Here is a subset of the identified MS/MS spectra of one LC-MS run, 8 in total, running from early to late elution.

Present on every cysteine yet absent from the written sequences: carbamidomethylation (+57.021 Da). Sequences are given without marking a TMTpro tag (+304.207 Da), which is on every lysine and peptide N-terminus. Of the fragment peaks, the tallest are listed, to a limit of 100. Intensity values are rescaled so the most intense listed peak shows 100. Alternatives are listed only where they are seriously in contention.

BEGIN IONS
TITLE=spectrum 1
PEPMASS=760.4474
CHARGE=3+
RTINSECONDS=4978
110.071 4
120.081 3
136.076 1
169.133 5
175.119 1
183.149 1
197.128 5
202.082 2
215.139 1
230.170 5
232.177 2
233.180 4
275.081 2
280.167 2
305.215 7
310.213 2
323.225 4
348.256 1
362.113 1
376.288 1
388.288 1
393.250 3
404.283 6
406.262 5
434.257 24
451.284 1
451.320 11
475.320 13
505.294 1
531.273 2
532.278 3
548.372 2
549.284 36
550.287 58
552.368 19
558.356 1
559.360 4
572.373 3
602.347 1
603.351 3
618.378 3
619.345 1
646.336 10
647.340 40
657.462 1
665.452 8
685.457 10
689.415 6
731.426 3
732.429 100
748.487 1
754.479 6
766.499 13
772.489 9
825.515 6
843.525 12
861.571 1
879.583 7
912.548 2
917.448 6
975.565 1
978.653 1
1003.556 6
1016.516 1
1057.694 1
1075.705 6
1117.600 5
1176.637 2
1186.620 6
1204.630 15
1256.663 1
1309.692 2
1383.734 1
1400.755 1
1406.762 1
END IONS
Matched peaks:
451.320,y1 +K
552.368,y2 +T
665.452,y3 +L
766.499,y4 +T
879.583,y5 +L
978.653,y6 +V
1075.705,y7 +P
602.347,y14+++
404.283,b1 +V
475.320,b2 +A
572.373,b3 +P
685.457,b4 +L
772.489,b5 +S
843.525,b6 +A
1003.556,b7 +C
1117.600,b8 +N
1204.630,b9 +S
1400.755,b11 +PV
748.487,y4-H2O
861.571,y5-H2O
1057.694,y7-H2O
754.479,b5-H2O
825.515,b6-H2O
1186.620,b9-H2O
1383.734,b11-NH3
376.288,a1
657.462,a4
975.565,a7
1176.637,a9
310.213,int(PVL)
362.113,int(CNS)
305.215,cleaved tag
Leading candidate: VAPLSACNSPVLTLTK
Reliability: 99%
PTMs: only the fixed ones
Formula: C89[13C]14H177N21[15N]4O29S
Calculated monoisotopic mass: 2278.3216 Da
Error: -0.5 ppm
Bonds covered: 15 of 15
From protein: Solute carrier family 35, member F3 (Slc35f3, A0A8I6ASV5)
Taxon: Rattus norvegicus
Observed mass: 2278.320 Da
Stretches of unproven order: none

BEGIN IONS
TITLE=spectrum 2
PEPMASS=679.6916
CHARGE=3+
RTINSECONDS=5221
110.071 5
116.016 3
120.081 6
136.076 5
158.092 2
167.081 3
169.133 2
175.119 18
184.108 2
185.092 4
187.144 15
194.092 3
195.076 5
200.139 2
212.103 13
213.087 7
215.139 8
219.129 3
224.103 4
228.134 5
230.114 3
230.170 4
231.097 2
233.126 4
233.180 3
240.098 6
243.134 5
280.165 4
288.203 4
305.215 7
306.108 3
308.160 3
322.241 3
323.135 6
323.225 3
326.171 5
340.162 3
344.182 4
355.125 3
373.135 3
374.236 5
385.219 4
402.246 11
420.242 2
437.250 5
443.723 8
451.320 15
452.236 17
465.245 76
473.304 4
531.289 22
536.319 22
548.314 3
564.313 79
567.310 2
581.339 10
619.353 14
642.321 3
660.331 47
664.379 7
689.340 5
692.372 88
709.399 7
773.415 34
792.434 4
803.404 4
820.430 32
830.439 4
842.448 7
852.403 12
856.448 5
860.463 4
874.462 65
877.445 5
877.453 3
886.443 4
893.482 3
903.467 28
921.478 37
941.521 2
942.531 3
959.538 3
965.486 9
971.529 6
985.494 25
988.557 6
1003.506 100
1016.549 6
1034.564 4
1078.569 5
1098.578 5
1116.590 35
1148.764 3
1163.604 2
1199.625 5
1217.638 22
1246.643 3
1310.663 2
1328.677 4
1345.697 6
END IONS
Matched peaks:
175.119,y1 +R
288.203,y2 +I
402.246,y3 +N
531.289,y4 +E
660.331,y5 +E
773.415,y6 +I
874.462,y7 +T
1003.506,y8 +E
1116.590,y9 +I
1217.638,y10 +T
1345.697,y11 +Q
465.245,b1 +C
564.313,b2 +V
692.372,b3 +Q
820.430,b4 +Q
921.478,b5 +T
1034.564,b6 +I
1163.604,b7 +E
158.092,y1-NH3
385.219,y3-NH3
642.321,y5-H2O
856.448,y7-H2O
985.494,y8-H2O
1098.578,y9-H2O
1199.625,y10-H2O
1328.677,y11-NH3
803.404,b4-NH3
903.467,b5-H2O
1016.549,b6-H2O
1246.643,b8-H2O
437.250,a1
536.319,a2
664.379,a3
792.434,a4
893.482,a5
187.144,int(TI-CO)
200.139,int(VQ-CO)
212.103,int(QT-H2O)
213.087,int(ET-H2O)
215.139,int(TI)
228.134,int(VQ)
230.114,int(QT)
231.097,int(ET)
243.134,int(IE)
326.171,int(TIE-H2O)
344.182,int(TIE)
355.125,int(EEN-H2O)
373.135,int(EEN)
305.215,cleaved tag
Leading candidate: CVQQTIETIEENIR
Reliability: 99%
PTMs: only the fixed ones
Formula: C79[13C]7H146N22[15N]2O30S
Calculated monoisotopic mass: 2036.0533 Da
Error: -0.2 ppm
Bonds covered: 13 of 13
From protein: Endoplasmic reticulum aminopeptidase 1 (Erap1, Q9JJ22)
Taxon: Rattus norvegicus
Observed mass: 2036.053 Da
Stretches of unproven order: none

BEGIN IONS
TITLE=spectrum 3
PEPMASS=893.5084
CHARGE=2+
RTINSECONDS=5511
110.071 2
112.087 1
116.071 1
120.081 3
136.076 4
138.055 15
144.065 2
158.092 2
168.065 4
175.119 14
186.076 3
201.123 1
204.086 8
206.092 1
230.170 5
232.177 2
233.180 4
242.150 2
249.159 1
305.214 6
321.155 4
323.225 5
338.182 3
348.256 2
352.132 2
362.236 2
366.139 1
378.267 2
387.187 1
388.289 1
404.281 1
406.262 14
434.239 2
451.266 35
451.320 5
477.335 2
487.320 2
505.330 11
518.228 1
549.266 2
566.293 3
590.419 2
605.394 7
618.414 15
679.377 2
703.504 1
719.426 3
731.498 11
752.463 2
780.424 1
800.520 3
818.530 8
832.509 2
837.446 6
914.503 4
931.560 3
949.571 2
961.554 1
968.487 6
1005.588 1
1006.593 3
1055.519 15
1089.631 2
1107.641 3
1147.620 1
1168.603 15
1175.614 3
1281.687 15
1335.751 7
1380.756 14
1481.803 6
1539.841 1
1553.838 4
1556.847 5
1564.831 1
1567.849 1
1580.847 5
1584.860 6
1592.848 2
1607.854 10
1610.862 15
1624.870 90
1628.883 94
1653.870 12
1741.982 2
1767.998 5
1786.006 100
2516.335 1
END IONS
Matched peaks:
175.119,y1 +R
338.182,y2 +Y
451.266,y3 +L
566.293,y4 +D
679.377,y5 +I
780.424,y6 +T
837.446,y7 +G
968.487,y8 +M
1055.519,y9 +S
1168.603,y10 +L
1281.687,y11 +L
1380.756,y12 +V
406.262,b1 +T
505.330,b2 +V
618.414,b3 +L
731.498,b4 +L
818.530,b5 +S
949.571,b6 +M
1006.593,b7 +G
1107.641,b8 +T
1335.751,b10 +ID
158.092,y1-NH3
321.155,y2-NH3
434.239,y3-NH3
549.266,y4-NH3
487.320,b2-H2O
800.520,b5-H2O
931.560,b6-H2O
1089.631,b8-H2O
378.267,a1
477.335,a2
590.419,a3
703.504,a4
1786.006,precursor
387.187,int(GTID)
112.087,imm. R-NH3
136.076,imm. Y
305.214,cleaved tag
Leading candidate: TVLLSMGTIDLYR
Reliability: 99%
PTMs: only the fixed ones
Formula: C74[13C]7H137N17[15N]2O23S
Calculated monoisotopic mass: 1785.0031 Da
Error: -0.5 ppm
Bonds covered: 12 of 12
From protein: Syntaxin binding protein 5L (Stxbp5l, D3ZU84)
Taxon: Rattus norvegicus
Observed mass: 1785.002 Da
Stretches of unproven order: none

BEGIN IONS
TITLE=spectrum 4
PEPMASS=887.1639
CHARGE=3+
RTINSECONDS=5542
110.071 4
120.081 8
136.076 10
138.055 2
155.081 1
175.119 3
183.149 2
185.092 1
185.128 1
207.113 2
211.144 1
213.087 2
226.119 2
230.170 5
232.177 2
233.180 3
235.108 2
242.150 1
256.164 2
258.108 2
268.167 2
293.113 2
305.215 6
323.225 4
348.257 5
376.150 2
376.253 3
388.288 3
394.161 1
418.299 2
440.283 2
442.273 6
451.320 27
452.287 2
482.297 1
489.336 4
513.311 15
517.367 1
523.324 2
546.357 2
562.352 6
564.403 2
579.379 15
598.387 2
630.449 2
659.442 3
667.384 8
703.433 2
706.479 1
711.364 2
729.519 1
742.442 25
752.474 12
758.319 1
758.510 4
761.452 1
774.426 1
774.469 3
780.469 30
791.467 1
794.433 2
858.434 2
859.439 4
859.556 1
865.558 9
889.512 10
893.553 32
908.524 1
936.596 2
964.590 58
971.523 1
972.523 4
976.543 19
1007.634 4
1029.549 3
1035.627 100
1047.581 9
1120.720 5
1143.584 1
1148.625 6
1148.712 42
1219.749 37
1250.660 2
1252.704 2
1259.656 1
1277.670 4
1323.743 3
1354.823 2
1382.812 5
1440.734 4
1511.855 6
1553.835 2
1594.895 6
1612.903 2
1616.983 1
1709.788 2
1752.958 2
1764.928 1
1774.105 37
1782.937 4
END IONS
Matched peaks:
451.320,y1 +K
579.379,y2 +Q
742.442,y3 +Y
889.512,y4 +F
976.543,y5 +S
1047.581,y6 +A
1148.625,y7 +T
1277.670,y8 +E
1440.734,y9 +Y
442.273,b1 +H
513.311,b2 +A
667.384,b4 +PG
780.469,b5 +L
893.553,b6 +I
964.590,b7 +A
1035.627,b8 +A
1148.712,b9 +L
1219.749,b10 +A
1382.812,b11 +Y
1511.855,b12 +E
1612.903,b13 +T
562.352,y2-NH3
1259.656,y8-H2O
1594.895,b13-H2O
1752.958,b15-H2O
752.474,a5
865.558,a6
936.596,a7
1007.634,a8
1120.720,a9
1354.823,a11
155.081,int(PG)
185.128,int(IA)
207.113,int(AY-CO)
226.119,int(APG)
235.108,int(AY)
256.164,int(IAA)
268.167,int(PGL)
293.113,int(YE)
376.150,int(YET-H2O)
394.161,int(YET)
452.287,int(PGLIA)
523.324,int(PGLIAA)
110.071,imm. H
120.081,imm. F
136.076,imm. Y
305.215,cleaved tag
Leading candidate: HAPGLIAALAYETASFYQK
Reliability: 99%
PTMs: only the fixed ones
Formula: C112[13C]14H193N25[15N]4O33
Calculated monoisotopic mass: 2658.4667 Da
Error: +1.2 ppm
Bonds covered: 17 of 18
From protein: BRO1 domain-containing protein BROX (Brox, Q4V8K5)
Taxon: Rattus norvegicus
Observed mass: 2658.470 Da
Stretches of unproven order: P3-G4

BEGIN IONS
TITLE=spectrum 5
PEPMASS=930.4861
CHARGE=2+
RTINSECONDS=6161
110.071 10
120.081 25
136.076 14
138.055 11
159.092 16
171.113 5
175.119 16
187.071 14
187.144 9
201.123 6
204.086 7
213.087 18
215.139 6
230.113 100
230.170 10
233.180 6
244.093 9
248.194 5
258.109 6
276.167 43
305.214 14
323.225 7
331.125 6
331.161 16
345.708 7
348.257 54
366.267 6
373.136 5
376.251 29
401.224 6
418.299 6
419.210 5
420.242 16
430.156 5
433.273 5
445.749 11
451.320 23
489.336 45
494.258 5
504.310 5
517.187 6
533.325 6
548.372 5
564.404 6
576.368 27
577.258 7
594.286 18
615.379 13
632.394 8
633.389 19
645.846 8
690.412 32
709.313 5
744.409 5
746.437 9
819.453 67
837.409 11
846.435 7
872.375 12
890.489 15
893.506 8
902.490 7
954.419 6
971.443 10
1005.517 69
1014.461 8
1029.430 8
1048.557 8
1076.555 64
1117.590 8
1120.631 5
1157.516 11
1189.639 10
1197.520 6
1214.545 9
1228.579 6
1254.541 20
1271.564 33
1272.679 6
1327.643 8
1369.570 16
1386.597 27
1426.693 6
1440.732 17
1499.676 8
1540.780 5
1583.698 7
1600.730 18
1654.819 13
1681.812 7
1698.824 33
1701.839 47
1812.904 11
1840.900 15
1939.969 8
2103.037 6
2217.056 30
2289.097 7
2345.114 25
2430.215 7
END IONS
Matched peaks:
175.119,y1 +R
276.167,y2 +T
1228.579,y10
1327.643,y11 +V
1440.732,y12 +L
420.242,b1 +D
533.325,b2 +L
632.394,b3 +V
746.437,b4 +N
893.506,b5 +F
1120.631,b7 +IN
120.081,imm. F
305.214,cleaved tag
Leading candidate: DLVNFINMFADTR
Reliability: 90%
PTMs: only the fixed ones
Formula: C77[13C]7H131N19[15N]2O24S
Calculated monoisotopic mass: 1858.9572 Da
Error: +0.2 ppm
Bonds covered: 8 of 12
From protein: HECT-type E3 ubiquitin transferase (Hecw1, A6K9C4)
Taxon: Rattus norvegicus
Observed mass: 1858.958 Da
Stretches of unproven order: I6-N7, M8-D11

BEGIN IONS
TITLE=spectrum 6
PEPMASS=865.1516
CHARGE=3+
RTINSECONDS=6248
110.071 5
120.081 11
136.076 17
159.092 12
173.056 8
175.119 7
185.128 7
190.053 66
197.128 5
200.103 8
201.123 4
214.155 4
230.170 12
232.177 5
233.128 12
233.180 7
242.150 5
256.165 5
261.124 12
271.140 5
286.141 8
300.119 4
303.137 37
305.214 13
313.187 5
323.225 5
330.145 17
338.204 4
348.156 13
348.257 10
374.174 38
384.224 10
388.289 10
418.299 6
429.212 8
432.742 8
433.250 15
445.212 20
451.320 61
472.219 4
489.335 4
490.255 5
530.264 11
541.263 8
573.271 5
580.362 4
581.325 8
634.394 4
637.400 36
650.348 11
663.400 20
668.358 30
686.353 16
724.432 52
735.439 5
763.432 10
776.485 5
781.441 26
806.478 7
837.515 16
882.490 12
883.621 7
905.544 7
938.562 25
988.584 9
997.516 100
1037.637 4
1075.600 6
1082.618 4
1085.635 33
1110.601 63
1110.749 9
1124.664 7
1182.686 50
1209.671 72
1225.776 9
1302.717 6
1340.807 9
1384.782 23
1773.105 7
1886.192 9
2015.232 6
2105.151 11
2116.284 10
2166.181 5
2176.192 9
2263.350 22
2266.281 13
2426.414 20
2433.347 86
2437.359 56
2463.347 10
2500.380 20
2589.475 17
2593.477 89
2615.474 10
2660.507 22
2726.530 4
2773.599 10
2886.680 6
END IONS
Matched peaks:
451.320,y1 +K
637.400,y2 +W
724.432,y3 +S
837.515,y4 +L
938.562,y5 +T
1037.637,y6 +V
1124.664,y7 +S
1384.782,y9 +PY
581.325,b2 +EF
668.358,b3 +S
781.441,b4 +I
882.490,b5 +T
997.516,b6 +D
1110.601,b7 +L
1209.671,b8 +V
650.348,b3-H2O
763.432,b4-H2O
330.145,int(PYS-H2O)
348.156,int(PYS)
120.081,imm. F
136.076,imm. Y
159.092,imm. W
305.214,cleaved tag
Leading candidate: EFSITDLVPYSVTLSWK
Reliability: 99%
PTMs: only the fixed ones
Formula: C110[13C]14H191N21[15N]4O34
Calculated monoisotopic mass: 2592.4336 Da
Error: -0.3 ppm
Bonds covered: 14 of 16
From protein: Heat shock 70 kDa protein 4L (Hspa4l, F7F2F3)
Taxon: Rattus norvegicus
Observed mass: 2592.433 Da
Stretches of unproven order: E1-F2, P9-Y10

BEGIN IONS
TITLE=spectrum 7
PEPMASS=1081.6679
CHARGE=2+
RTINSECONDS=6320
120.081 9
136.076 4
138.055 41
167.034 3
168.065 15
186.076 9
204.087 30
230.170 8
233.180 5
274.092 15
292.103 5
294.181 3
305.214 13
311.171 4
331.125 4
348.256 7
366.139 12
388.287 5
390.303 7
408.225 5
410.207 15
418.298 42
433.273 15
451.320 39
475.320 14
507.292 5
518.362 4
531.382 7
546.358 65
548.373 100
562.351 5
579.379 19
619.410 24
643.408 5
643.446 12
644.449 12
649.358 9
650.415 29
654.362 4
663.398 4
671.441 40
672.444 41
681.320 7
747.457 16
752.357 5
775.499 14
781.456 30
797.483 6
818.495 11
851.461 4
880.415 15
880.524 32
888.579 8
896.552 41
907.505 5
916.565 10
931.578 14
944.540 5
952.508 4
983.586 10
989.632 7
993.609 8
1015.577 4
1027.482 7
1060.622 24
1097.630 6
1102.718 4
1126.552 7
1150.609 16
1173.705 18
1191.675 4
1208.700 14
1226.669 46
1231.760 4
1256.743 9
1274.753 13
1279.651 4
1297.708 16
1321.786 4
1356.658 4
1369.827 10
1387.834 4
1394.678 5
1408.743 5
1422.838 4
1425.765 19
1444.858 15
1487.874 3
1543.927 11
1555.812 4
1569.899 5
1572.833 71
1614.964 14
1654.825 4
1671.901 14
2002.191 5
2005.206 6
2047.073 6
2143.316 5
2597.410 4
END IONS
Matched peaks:
451.320,y1 +K
548.373,y2 +P
619.410,y3 +A
775.499,y5 +GV
888.579,y6 +L
989.632,y7 +T
1102.718,y8 +L
1231.760,y9 +E
418.298,b1 +L
531.382,b2 +L
747.457,b4 +TD
818.495,b5 +A
931.578,b6 +L
1060.622,b7 +E
1173.705,b8 +L
1274.753,b9 +T
1387.834,b10 +L
1444.858,b11 +G
1543.927,b12 +V
1614.964,b13 +A
1256.743,b9-H2O
1369.827,b10-H2O
390.303,a1
305.214,cleaved tag
Leading candidate: LLTDALELTLGVAPK
Reliability: 99%
PTMs: only the fixed ones
Formula: C87[13C]14H174N18[15N]4O28
Calculated monoisotopic mass: 2161.3219 Da
Error: -0.3 ppm
Bonds covered: 13 of 14
From protein: Chaperone Ric-8A (Ric8a, Q80ZG1)
Taxon: Rattus norvegicus
Observed mass: 2161.321 Da
Stretches of unproven order: T3-D4

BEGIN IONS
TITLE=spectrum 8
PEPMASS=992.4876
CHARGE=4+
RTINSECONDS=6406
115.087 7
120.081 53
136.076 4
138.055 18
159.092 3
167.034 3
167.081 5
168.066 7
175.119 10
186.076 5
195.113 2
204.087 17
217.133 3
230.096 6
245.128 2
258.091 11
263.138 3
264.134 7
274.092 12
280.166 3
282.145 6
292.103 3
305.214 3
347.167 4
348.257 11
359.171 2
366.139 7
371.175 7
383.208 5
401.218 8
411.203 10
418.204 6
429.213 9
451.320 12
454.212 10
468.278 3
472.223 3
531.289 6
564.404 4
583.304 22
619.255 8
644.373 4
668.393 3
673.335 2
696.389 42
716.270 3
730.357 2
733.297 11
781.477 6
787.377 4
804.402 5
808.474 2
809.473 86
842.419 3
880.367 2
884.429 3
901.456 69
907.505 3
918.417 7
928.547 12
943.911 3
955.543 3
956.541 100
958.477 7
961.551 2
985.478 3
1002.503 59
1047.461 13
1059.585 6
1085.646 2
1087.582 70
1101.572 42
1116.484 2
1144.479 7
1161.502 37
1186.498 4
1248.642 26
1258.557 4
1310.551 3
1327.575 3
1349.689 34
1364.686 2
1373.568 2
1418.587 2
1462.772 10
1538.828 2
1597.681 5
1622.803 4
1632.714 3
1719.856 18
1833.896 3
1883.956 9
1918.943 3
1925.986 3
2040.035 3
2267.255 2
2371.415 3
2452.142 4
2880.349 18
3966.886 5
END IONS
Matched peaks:
175.119,y1 +R
347.167,y3 +GD
418.204,y4 +A
531.289,y5 +L
644.373,y6 +L
804.402,y7 +C
901.456,y8 +P
1002.503,y9 +T
1101.572,y10 +V
1248.642,y11 +F
1349.689,y12 +T
1462.772,y13 +L
1622.803,y14 +C
1719.856,y15 +P
1833.896,y16 +N
2452.142,y22
2880.349,y26
468.278,b1 +Y
583.304,b2 +D
696.389,b3 +L
809.473,b4 +L
956.541,b5 +F
1087.582,b6 +M
787.377,y7-NH3
884.429,y8-NH3
985.478,y9-NH3
668.393,a3
781.477,a4
928.547,a5
1059.585,a6
195.113,int(PP)
217.133,int(FP-CO)
230.096,int(PC-CO)
245.128,int(FP)
258.091,int(PC)
264.134,int(PPS-H2O)
282.145,int(PPS)
359.171,int(PFGG)
371.175,int(PCL)
429.213,int(PPSF)
472.223,int(PCLT)
619.255,int(PFGGME)
673.335,int(PPSFPF)
120.081,imm. F
136.076,imm. Y
305.214,cleaved tag
Leading candidate: YDLLFMPPSFPFGGMENPCLTFVTPCLLAGDR
Reliability: 99%
PTMs: only the fixed ones
Formula: C176[13C]7H273N39[15N]2O49S4
Calculated monoisotopic mass: 3965.9189 Da
Error: +0.6 ppm
Bonds covered: 22 of 31
From protein: Aminopeptidase B (Rnpep, O09175)
Taxon: Rattus norvegicus
Observed mass: 3965.921 Da
Stretches of unproven order: P7-F10, P11-E16, G30-D31

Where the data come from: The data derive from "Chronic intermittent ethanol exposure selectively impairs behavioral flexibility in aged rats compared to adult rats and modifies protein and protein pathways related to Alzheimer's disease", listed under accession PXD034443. In terms of species, the sample is from Rattus norvegicus. Sample conditions: material: hippocampus; time: aged (70 weeks old at start); tmt mix: ethanol gavage and water gavage rats; fraction: 18. The digest was prepared with trypsin. What were the spectra measured on? Q Exactive HF.